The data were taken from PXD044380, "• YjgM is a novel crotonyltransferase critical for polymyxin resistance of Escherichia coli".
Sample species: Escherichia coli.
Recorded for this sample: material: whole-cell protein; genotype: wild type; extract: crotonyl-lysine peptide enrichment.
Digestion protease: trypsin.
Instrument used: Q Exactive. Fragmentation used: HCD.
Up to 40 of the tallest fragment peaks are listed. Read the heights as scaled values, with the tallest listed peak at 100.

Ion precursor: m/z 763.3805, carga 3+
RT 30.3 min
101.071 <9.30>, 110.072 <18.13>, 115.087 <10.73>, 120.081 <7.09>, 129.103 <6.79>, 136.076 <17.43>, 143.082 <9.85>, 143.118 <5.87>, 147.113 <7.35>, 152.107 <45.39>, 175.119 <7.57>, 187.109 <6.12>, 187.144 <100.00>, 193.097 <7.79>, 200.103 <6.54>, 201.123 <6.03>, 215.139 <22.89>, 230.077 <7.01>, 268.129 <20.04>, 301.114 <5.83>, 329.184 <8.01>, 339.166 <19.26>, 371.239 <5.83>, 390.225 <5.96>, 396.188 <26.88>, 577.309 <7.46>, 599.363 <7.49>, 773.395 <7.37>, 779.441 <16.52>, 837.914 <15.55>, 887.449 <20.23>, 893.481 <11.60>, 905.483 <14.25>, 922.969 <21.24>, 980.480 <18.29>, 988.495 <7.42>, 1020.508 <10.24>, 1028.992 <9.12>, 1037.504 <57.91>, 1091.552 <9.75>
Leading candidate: AAGYTNIEFHK[+68.0262]GALDDEQLK - 55% or AAGYTNIEFHKGALDDEQLK[+68.0262] - 5%
Precursor neutral mass: 2287.120 Da
Matched peaks, taking the likeliest candidate: Imm-H 110.072 | Imm-Y 136.076 | a2 115.087 | b2 143.082 | Imm-Q 101.071 | y9 988.495 | y1 147.113 | Imm-F 120.081 | y1-H2O 129.103 | b3 200.103